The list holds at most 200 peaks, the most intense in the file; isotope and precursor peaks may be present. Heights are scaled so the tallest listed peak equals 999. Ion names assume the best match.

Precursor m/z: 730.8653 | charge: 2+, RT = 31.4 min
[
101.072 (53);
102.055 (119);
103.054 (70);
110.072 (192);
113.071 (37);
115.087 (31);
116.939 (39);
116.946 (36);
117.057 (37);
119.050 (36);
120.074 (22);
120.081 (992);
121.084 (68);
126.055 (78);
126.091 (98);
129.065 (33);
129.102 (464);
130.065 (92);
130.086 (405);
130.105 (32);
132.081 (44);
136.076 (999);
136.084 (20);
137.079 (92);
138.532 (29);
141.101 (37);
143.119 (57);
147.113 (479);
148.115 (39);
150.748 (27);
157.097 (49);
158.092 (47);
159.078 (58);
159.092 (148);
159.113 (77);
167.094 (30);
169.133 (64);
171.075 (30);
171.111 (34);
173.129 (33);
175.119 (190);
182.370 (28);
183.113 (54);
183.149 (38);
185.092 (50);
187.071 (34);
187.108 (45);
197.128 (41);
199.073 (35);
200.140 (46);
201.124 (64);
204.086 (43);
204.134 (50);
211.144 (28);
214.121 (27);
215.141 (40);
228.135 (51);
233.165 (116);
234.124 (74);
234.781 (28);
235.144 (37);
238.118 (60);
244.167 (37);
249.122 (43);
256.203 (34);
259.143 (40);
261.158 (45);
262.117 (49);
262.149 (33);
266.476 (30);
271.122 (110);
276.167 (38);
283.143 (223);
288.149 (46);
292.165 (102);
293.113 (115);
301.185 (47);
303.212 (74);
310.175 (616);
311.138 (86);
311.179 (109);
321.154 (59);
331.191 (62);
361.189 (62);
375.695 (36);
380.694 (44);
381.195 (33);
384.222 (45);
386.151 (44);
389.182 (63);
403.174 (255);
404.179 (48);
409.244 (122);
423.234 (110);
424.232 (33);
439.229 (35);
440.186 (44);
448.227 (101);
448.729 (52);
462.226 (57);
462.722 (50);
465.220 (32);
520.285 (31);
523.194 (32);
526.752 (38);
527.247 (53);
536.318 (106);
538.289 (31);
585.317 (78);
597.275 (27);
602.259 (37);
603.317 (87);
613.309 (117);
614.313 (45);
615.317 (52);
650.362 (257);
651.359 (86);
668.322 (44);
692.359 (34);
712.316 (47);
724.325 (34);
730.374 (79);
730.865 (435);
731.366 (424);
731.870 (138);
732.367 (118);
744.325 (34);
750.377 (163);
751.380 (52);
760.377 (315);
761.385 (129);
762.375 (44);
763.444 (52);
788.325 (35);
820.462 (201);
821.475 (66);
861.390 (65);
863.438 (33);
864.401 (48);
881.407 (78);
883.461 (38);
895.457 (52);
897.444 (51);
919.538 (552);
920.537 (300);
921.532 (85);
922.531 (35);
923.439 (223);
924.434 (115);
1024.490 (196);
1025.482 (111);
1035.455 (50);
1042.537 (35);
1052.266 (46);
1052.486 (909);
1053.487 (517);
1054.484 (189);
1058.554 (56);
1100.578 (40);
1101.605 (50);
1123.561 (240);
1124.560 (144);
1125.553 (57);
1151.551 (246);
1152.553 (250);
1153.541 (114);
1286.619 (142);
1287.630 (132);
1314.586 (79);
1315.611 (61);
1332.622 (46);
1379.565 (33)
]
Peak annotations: imm(Y) 136.076, imm(F) 120.081, b8 1052.486, y2 310.175, b8 iso1 1053.487, y1 147.113, y1-H2O 129.102, parent 2+ 730.865, parent 2+ iso1 731.366, y1-NH3 130.086, b6 760.377, b3 403.174, b9 iso1 1152.553, b9 1151.551, a9 1123.561, b7 923.439, int(FY-CO) 283.143, a8 1024.490, b8 iso2 1054.484, a9 iso1 1124.560, parent 2+ iso2 731.870, b6 iso1 761.385, y3 409.244, imm(E) 102.055, parent 2+ iso3 732.367, b5 613.309, int(IF-CO) 233.165, int(YE) 293.113, b2-NH3 271.122, y2 iso1 311.179, y2-H2O 292.165, imm(Y) iso1 137.079, int(FY) 311.138, a5 585.317, imm(F) iso1 121.084, b7 2+ 462.226, y8 1058.554, b8-NH3 1035.455, b3 iso1 404.179, b2 288.149, int(IF) 261.158, b5 iso1 614.313, b3-NH3 386.151, b6 2+ 380.694, y1 iso1 148.115, int(PI-CO) 183.149, b8 2+ 526.752, b6 2+ iso1 381.195, y1-H2O iso1 130.105, y4 538.289, int(PI) 211.144
Plausible peptides:
1. MRDPIFYEVYK (confidence 99%)
Monoisotopic mass: 1459.7170 Da
Intensity explained: 58%
Bond coverage: 8 of 10
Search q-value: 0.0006
Species: Drosophila melanogaster
Precursor neutral mass: 1459.716 Da
Termini: one end was not made by the enzyme
Order not shown by the fragments: M1-R2, P4-I5

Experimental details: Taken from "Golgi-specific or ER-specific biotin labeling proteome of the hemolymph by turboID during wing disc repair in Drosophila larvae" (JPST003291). Sample: Drosophila melanogaster. The sample: material: larval hemolymph; genotype: fat body Mgat2-V5-TurboID (Golgi-targeted); treatment: wing disc ablation. The peptides result from digestion with trypsin. Fragmentation was carried out by HCD, with Q Exactive as the instrument.